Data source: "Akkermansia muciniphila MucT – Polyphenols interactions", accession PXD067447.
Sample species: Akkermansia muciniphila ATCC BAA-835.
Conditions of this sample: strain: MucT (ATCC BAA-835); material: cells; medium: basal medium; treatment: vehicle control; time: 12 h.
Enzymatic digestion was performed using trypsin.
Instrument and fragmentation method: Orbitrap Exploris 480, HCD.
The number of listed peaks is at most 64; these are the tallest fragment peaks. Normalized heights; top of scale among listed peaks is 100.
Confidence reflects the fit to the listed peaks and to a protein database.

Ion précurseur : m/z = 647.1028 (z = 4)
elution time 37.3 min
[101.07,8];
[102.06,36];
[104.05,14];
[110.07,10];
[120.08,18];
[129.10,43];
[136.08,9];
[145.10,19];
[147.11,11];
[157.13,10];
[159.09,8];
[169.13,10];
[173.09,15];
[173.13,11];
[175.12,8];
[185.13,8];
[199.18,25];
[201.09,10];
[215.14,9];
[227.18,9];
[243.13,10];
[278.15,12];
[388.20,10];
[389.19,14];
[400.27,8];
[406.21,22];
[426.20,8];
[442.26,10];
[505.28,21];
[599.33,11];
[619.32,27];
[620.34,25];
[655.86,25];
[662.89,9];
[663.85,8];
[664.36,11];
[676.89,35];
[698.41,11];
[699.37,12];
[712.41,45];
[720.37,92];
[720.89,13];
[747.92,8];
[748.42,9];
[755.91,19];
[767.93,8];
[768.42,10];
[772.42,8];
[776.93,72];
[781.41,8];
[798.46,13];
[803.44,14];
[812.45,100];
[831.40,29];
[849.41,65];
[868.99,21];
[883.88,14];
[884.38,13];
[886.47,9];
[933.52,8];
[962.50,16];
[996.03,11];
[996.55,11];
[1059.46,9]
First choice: LISHRFKLDEIAEALETNVQMK
Estimated probability: 99%
Precursor error: +5.3 ppm
Intensity explained: 73%
Bond coverage: 13 of 21
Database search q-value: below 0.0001
Species: Akkermansia muciniphila
Order taken from the database: S3-E10
Assigned peaks: 812.45 = b14++, 720.37 = y6, 776.93 = b13++, 849.41 = y7, 712.41 = b12++, 129.10 = y1-H2O, 102.06 = Imm-E, 676.89 = b11++, 831.40 = y7-H2O, 619.32 = y5, 620.34 = b10++, 199.18 = a2, 406.21 = y3, 505.28 = y4, 868.99 = b15++, 120.08 = Imm-F, 962.50 = y8, 173.09 = int. AE-CO, 104.05 = Imm-M, 803.44 = b14-H2O++, 389.19 = y3-NH3, 278.15 = y2, 147.11 = y1, 110.07 = Imm-H, 157.13 = int. IA-CO, 243.13 = int. EI, 201.09 = int. AE, 768.42 = b13-NH3++, 388.20 = y3-H2O, 227.18 = b2, 215.14 = int. EI-CO, 185.13 = int. IA, 933.52 = b16++, 101.07 = Imm-Q